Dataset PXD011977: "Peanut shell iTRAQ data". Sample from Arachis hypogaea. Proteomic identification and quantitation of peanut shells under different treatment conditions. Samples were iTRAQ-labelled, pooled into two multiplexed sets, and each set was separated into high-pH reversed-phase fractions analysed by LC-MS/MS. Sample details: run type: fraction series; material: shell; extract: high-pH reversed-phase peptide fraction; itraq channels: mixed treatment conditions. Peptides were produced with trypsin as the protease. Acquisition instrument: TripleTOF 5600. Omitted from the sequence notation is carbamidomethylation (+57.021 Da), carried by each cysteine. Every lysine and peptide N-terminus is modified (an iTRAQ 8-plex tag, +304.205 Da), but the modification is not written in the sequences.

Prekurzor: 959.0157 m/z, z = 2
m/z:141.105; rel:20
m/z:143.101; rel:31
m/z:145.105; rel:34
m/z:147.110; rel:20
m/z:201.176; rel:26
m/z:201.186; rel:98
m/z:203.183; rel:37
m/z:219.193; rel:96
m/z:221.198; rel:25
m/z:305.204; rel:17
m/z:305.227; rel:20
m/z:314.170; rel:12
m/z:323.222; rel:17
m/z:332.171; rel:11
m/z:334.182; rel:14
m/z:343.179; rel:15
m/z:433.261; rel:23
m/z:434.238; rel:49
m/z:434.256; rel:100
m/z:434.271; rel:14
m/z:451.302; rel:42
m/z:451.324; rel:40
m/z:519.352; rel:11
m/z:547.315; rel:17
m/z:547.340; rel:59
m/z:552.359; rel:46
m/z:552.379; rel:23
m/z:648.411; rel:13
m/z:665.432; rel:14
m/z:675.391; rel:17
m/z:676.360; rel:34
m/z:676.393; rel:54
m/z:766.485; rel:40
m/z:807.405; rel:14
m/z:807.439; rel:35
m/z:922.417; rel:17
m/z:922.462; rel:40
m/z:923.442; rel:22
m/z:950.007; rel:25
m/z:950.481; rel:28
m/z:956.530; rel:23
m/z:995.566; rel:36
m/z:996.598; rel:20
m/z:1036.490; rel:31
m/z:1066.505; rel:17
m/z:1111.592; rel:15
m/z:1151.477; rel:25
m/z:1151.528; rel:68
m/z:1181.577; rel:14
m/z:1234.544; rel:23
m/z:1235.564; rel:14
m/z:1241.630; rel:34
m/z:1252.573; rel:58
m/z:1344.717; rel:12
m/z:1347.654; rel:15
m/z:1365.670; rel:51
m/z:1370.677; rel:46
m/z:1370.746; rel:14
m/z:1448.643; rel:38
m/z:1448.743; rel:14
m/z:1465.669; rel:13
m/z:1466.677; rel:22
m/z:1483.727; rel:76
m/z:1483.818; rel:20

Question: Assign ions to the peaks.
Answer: 434.256 is b_1+, 1151.528 is b_7+, 547.340 is b_2+, 1252.573 is b_8+, 676.393 is b_3+, 1365.670 is b_9+, 552.359 is y_2+, 1370.677 is y_9+, 766.485 is y_4+, 451.324 is y_1+, 922.462 is b_5+, 995.566 is y_6+, 1241.630 is y_8+, 1036.490 is b_6+, 950.481 is p-NH3++, 950.007 is p-H2O++, 1234.544 is b_8-H2O+, 1466.677 is b_10+, 1347.654 is b_9-H2O+, 1235.564 is b_8-NH3+, 648.411 is y_3-NH3+, 519.352 is a_2+

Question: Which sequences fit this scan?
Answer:
1) ELEMDNDTLTK (0.99)

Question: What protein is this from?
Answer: Peptidase M16C associated domain-containing protein (Ahy_A09g044769, A0A445BKQ6), residues 984 to 994 (other genes whose proteins hold it: 1).

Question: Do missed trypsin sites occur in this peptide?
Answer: No site was missed.

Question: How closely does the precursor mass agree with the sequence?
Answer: m/z (calc) = 959.0084; error = +7.6 ppm.

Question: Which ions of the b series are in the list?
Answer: b1, b2, b3, b5, b6, b7, b8, b9 and b10.